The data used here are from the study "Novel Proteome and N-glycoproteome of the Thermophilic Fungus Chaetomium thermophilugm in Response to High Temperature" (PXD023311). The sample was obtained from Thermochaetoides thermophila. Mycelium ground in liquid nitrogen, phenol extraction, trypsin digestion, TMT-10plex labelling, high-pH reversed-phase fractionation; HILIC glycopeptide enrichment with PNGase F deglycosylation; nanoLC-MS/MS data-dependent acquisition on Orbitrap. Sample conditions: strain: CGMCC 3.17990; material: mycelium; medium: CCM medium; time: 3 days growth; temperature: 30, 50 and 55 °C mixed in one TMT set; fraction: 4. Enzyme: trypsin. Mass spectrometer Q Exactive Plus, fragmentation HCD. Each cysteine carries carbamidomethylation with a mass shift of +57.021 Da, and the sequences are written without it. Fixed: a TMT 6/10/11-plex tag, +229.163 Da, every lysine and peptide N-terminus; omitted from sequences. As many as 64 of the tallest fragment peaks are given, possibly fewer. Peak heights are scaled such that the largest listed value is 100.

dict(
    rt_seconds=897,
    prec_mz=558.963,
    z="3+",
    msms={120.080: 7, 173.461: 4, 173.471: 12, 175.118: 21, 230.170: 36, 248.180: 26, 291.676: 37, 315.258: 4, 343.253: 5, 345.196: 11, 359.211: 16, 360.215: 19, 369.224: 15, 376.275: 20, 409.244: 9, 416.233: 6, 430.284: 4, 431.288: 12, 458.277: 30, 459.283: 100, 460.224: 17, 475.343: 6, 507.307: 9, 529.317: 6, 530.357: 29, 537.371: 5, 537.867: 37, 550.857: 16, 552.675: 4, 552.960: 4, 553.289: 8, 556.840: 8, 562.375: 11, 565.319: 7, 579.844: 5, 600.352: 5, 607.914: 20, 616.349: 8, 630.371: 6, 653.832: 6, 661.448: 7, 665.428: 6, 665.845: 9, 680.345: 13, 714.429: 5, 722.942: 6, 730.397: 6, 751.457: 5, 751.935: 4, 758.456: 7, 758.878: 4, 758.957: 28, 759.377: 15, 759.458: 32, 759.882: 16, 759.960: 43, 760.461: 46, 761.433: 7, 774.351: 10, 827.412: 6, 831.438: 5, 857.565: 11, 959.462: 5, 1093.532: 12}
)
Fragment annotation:
y1 +R	175.118
y3 +PP	369.224
y5++ +GR	291.676
y12++	665.845
b1 +D	345.196
b2 +A	416.233
b3 +I	529.317
b4 +S	616.349
b5 +N	730.397
b6 +T	831.438
b8 +FD	1093.532
b10++ +GR	653.832
y5-NH3	565.319
y6-NH3	680.345
y7-NH3	827.412
parent-H2O+++	552.960
parent-NH3+++	553.289
immonium F	120.080
cleaved tag	230.170
Candidates, best first:
1. DAISNTFDGRPPR 99%
Modified residues: only the fixed ones
Calculated monoisotopic mass: 1673.8688 Da
Share of listed intensity explained: 24%
Order taken from the database: F7-D8, G9-R10